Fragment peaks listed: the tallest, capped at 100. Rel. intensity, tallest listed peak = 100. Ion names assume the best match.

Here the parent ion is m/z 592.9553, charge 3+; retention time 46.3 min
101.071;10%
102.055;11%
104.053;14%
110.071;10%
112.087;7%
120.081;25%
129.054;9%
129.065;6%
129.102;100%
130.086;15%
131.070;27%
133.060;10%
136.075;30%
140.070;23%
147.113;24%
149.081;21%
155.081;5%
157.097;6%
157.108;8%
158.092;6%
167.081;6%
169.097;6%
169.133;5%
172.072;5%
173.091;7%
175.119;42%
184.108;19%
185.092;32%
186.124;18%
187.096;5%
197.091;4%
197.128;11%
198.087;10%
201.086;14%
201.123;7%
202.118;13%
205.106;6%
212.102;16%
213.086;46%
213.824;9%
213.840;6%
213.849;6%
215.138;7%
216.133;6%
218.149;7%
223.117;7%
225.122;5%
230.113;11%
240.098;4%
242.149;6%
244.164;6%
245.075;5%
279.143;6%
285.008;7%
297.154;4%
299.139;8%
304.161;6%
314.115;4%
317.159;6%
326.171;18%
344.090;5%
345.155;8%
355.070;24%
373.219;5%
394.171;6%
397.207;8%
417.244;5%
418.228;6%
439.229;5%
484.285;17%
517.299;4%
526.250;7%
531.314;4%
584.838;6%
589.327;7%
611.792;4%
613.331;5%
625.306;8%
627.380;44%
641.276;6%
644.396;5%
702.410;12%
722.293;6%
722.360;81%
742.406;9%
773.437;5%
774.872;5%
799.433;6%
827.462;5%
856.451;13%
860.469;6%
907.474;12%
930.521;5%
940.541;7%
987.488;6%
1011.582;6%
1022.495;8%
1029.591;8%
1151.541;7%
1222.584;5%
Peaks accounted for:
175.119	y1
439.229	y3
625.306	y4
722.360	y5
907.474	y7
1022.495	y8
1151.541	y9
1222.584	y10
611.792	y10^2
230.113	b2
157.108	y1-H2O
158.092	y1-NH3
212.102	b2-H2O
213.086	b2-NH3
101.071	a1
202.118	a2
326.171	internal PDL
397.207	internal PDLA
526.250	internal PDLAE
641.276	internal PDLAEN[Deamidated]
102.055	imm E
112.087	imm R-NH3
136.075	imm Y
Assignment: QTPDLAEN[Deamidated]GKPWTYR, confident
PTMs: deamidation on N8
Chemical formula: C79H117N21O26
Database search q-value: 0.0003
Organism: Mus musculus
Precursor neutral mass: 1775.844 Da

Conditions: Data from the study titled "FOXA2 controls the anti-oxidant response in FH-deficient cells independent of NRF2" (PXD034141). This one is from Mus musculus. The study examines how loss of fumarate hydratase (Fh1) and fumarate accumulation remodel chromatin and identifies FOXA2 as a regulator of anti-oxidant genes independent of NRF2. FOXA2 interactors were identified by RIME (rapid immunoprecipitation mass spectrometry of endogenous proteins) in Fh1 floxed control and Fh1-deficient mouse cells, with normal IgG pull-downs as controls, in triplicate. Experimental condition: strain: Fh1-/- clone 1 cell line; material: cells; genotype: Fh1 knockout; time: 48 hours culture; extract: RIME immunoprecipitation, on-bead tryptic digest. The protease here was trypsin. How were the spectra acquired? On Q Exactive HF, using HCD.